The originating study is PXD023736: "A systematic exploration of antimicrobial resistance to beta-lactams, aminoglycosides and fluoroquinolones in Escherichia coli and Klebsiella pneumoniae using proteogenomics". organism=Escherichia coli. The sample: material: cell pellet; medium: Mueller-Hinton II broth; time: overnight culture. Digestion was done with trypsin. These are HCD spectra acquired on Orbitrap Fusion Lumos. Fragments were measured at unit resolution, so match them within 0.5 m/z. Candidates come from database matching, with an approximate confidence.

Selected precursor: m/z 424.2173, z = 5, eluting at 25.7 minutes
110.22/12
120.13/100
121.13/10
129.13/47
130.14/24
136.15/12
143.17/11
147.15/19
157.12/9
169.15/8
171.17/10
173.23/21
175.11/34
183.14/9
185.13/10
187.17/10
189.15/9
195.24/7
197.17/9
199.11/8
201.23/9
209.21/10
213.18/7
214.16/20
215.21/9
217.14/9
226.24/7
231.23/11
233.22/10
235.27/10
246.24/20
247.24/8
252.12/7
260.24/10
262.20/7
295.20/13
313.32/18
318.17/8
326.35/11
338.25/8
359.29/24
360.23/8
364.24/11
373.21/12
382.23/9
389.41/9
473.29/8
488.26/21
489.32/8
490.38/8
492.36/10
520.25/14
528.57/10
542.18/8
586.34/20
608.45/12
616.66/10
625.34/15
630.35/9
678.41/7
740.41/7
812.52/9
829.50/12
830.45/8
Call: FM(ox)SLFDKHNKLDHEIAR
Chance of being right: 0.99
Modifications: oxidation on M2 | Chemical formula: C94H145N27O27S | Calculated monoisotopic mass: 2116.0524 Da | Precursor error: -1.1 ppm | Matched intensity: 34% | Cleavages seen: 8 of 16 | Taxon: Escherichia coli | Measured neutral mass: 2116.050 Da | Order taken from the database: F1-M2, L4-L11
Assignments: imm F at 120.13; y_1 at 175.11; y_3 at 359.29; y_4 at 488.26; y_2 at 246.24; y_5²⁺ at 313.32; y_5 at 625.34; b_2 at 295.20; imm H at 110.22; b_3 at 382.23; y_1-H2O at 157.12; y_3 isotope at 360.23; y_4 isotope at 489.32; y_6 at 740.41